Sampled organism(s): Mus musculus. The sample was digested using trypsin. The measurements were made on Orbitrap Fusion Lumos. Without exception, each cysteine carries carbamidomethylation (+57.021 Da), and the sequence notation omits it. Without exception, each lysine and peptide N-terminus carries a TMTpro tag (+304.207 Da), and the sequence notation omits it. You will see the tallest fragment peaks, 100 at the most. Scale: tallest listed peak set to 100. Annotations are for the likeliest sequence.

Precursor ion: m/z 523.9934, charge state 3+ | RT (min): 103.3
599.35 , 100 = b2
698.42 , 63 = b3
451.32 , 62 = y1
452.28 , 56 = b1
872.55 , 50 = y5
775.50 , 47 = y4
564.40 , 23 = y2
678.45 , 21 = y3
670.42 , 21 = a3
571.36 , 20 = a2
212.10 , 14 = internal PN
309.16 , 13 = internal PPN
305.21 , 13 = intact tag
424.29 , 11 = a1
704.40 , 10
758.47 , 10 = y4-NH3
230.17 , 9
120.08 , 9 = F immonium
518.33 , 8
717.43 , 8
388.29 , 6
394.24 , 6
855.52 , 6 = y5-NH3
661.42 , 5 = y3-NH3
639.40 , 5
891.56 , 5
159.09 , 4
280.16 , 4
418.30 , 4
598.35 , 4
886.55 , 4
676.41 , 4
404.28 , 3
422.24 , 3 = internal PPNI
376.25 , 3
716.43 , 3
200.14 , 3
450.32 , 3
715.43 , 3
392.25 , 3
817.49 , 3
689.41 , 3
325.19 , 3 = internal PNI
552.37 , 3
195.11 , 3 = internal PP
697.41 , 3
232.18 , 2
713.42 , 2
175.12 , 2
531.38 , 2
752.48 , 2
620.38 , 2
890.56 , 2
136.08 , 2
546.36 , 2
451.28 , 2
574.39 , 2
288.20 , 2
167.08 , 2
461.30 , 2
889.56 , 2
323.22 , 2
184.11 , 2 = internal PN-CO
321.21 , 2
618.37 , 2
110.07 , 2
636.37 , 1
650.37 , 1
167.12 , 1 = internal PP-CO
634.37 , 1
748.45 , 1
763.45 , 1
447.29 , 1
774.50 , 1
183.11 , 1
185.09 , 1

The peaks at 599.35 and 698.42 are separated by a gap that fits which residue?
The gap equals 99.07 and corresponds to valine (V), which has a residue mass of 99.07.

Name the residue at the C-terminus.
Lysine, written K.

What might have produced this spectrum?
FFVPPNIK
P(correct): 99%
Alternative assignments: none

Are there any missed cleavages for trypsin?
There are none.

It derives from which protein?
E3 ubiquitin-protein ligase RNF130 (Rnf130, Q8VEM1), residues 95 to 102.

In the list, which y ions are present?
y1, y2, y3, y4 and y5.